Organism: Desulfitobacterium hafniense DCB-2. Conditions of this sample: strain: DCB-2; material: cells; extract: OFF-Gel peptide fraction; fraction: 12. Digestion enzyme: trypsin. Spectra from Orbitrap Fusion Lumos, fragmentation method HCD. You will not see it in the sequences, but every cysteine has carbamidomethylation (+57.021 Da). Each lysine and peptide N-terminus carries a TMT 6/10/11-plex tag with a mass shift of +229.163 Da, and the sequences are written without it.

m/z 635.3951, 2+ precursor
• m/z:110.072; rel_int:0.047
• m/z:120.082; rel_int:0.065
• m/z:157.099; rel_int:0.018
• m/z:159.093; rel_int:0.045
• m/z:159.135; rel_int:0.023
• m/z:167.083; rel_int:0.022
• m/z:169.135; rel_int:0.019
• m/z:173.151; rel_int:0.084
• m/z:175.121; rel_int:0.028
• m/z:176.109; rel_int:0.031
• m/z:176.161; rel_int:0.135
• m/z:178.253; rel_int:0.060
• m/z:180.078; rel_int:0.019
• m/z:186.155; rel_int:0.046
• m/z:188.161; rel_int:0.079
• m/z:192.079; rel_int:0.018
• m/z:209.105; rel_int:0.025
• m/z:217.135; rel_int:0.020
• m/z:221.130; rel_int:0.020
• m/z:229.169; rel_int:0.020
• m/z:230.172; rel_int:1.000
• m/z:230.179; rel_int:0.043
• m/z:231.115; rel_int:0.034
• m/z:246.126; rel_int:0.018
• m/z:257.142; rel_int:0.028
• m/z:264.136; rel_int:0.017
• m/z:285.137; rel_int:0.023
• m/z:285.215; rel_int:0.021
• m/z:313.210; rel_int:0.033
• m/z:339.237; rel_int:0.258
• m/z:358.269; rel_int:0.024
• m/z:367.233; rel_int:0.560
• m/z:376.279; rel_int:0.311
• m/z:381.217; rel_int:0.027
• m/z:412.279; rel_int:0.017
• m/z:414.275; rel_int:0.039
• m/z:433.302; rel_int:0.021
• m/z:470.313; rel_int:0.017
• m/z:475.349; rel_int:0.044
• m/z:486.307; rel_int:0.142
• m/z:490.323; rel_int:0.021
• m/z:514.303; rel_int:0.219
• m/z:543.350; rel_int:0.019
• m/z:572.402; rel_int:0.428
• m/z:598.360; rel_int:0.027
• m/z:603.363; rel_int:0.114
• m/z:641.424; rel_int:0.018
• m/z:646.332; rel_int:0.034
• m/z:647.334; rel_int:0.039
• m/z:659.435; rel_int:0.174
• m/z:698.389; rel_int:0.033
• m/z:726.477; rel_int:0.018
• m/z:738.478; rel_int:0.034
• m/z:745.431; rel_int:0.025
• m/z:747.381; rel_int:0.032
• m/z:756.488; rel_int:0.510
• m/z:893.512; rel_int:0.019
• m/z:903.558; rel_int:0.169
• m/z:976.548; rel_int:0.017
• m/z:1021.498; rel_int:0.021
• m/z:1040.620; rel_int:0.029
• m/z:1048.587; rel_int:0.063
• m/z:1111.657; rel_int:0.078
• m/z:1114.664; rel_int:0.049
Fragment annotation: 376.279 is y1 +K, 475.349 is y2 +V, 572.402 is y3 +P, 659.435 is y4 +S, 756.488 is y5 +P, 903.558 is y6 +F, 367.233 is b1 +H, 514.303 is b2 +F, 698.389 is b4 +PS, 358.269 is y1-H2O, 641.424 is y4-H2O, 738.478 is y5-H2O, 339.237 is a1, 486.307 is a2, 381.217 is int PSPV, 110.072 is imm. H, 120.082 is imm. F, 230.172 is intact tag
Sequences that fit:
* HFPSPVK | almost certain
Formula: C55[13C]8H98N12[15N]2O13
Mass error: +8.6 ppm
Backbone bonds with an ion: 6 of 6
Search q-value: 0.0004
From protein: Uncharacterized protein (Dhaf_3031, B8FZZ3)
Organism: Desulfitobacterium hafniense
Order not shown by the fragments: none